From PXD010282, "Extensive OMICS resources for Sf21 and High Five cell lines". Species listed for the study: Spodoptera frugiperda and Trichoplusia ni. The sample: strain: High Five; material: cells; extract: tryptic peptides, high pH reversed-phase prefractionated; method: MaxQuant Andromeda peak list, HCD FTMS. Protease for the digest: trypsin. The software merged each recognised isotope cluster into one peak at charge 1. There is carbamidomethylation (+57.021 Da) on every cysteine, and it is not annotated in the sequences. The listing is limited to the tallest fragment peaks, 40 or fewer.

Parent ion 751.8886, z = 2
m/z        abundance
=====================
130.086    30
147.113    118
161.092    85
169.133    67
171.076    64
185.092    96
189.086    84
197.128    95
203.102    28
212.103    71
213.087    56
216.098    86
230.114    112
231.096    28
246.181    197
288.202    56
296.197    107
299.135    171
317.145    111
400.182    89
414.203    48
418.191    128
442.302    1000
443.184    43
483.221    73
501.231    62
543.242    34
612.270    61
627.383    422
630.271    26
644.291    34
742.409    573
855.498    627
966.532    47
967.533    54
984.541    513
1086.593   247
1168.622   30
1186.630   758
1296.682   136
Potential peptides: {"TSQTTELDGQPVVK": "99%"}
Modifications: none
Calculated mass: 1501.7624 Da
Mass error: +0.2 ppm
Explained intensity: 91%
Backbone bonds with an ion: 10 of 13
Organism: Trichoplusia ni
Measured neutral mass: 1501.763 Da
Order not fixed by the main ion series: T1-S2, G9-Q10, P11-V12
Assigned peaks: 147.113 [y1], 246.181 [y2], 442.302 [y4], 627.383 [y6], 742.409 [y7], 855.498 [y8], 984.541 [y9], 1186.630 [y11], 189.086 [b2], 317.145 [b3], 418.191 [b4], 130.086 [y1-NH3], 966.532 [y9-H2O], 1168.622 [y11-H2O], 1296.682 [y12-H2O], 171.076 [b2-H2O], 299.135 [b3-H2O], 400.182 [b4-H2O], 501.231 [b5-H2O], 630.271 [b6-H2O], 161.092 [a2], 169.133 [int. PV-CO], 185.092 [int. TT-H2O], 197.128 [int. PV], 203.102 [int. TT], 212.103 [int. QT-H2O], 213.087 [int. TE-H2O], 216.098 [int. SQ], 230.114 [int. QT], 231.096 [int. TE], 296.197 [int. PVV], 967.533 [y9-H2O isotope]